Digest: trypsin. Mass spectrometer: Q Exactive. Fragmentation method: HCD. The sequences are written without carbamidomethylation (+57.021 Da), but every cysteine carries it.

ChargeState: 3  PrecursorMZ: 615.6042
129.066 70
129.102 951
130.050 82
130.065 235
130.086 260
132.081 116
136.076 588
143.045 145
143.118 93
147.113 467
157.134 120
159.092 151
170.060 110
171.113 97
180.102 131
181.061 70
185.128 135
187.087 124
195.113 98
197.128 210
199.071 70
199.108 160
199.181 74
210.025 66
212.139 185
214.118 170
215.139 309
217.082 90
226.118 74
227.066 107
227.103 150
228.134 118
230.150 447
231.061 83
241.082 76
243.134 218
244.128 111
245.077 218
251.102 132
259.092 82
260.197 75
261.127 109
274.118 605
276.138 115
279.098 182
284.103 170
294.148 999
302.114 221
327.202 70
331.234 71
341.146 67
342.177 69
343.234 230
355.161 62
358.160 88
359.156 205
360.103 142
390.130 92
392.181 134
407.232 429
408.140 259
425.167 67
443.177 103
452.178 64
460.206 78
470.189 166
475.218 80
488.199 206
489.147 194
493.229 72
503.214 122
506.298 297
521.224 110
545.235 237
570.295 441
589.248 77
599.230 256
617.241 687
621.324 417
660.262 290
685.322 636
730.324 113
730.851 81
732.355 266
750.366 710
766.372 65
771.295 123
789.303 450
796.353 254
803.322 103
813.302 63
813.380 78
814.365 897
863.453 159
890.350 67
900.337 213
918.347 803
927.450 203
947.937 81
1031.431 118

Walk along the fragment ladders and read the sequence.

Precursor at m/z 615.6042 and 3+, hence neutral mass 1843.791 Da.

Start at 19.018 (water plus a proton) and follow the y series from the C-terminus:
y1 147.113: +128.095 = K
y2 294.148: +147.035 = M(+15.99)
y3 407.232: +113.084 = L/I
y4 570.295: +163.063 = Y
y5 685.322: +115.027 = perhaps D
y6 814.365: +129.043 = E
y7 927.450: +113.085 = L/I
Spacing between the final y ion and MH+: 917.35 = unidentified residues

The b series is read from the N-terminus and starts from a proton (1.007):
b2 302.114: +301.107 = possibly D + W
b4 545.235: +243.121 = possibly D + K, or R + S
b5 660.262: +115.027 = D
b6 789.303: +129.041 = E
b7 918.347: +129.044 = E
b8 1031.431: +113.084 = L/I

These singly charged ions give only part of the sequence: {301.107}{243.121}DEELE{115.027}YLM[+15.9949]K. Each L may be isoleucine.

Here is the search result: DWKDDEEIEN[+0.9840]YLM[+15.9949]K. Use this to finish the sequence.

Gap 301.107 -> DW (301.106)
Gap 243.121 -> KD (243.122)
Gap 115.027 -> N[+0.9840] (115.027)
The whole peptide comes to 1843.782 Da, against 1843.791 measured.

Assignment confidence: very high, 99%
Fragment assignments:
m/z 147.113: y_1
m/z 294.148: y_2
m/z 407.232: y_3
m/z 570.295: y_4
m/z 685.322: y_5
m/z 814.365: y_6
m/z 927.450: y_7
m/z 302.114: b_2
m/z 545.235: b_4
m/z 660.262: b_5
m/z 789.303: b_6
m/z 918.347: b_7
m/z 1031.431: b_8
m/z 129.102: y_1-H2O
m/z 130.086: y_1-NH3
m/z 230.150: y_2-CH4SO
m/z 276.138: y_2-H2O
m/z 343.234: y_3-CH4SO
m/z 506.298: y_4-CH4SO
m/z 621.324: y_5-CH4SO
m/z 750.366: y_6-CH4SO
m/z 796.353: y_6-H2O
m/z 863.453: y_7-CH4SO
m/z 284.103: b_2-H2O
m/z 771.295: b_6-H2O
m/z 900.337: b_7-H2O
m/z 274.118: a_2
m/z 890.350: a_7
m/z 215.139: int(EI-CO)
m/z 217.082: int(DE-CO)
m/z 227.066: int(DE-H2O)
m/z 231.061: int(DD)
m/z 241.082: int(EE-H2O)
m/z 243.134: int(EI)
m/z 244.128: int(KD)
m/z 245.077: int(DE)
m/z 251.102: int(N[+0.9840]Y-CO)
m/z 259.092: int(EE)
m/z 261.127: int(LM[+15.9949])
m/z 279.098: int(N[+0.9840]Y)
m/z 358.160: int(IEN[+0.9840])
m/z 359.156: int(KDD)
m/z 360.103: int(DDE)
m/z 390.130: int(EN[+0.9840]Y-H2O)
m/z 392.181: int(N[+0.9840]YL)
m/z 408.140: int(EN[+0.9840]Y)
m/z 488.199: int(KDDE)
m/z 489.147: int(DDEE)
m/z 521.224: int(IEN[+0.9840]Y)
m/z 136.076: imm. Y
m/z 159.092: imm. W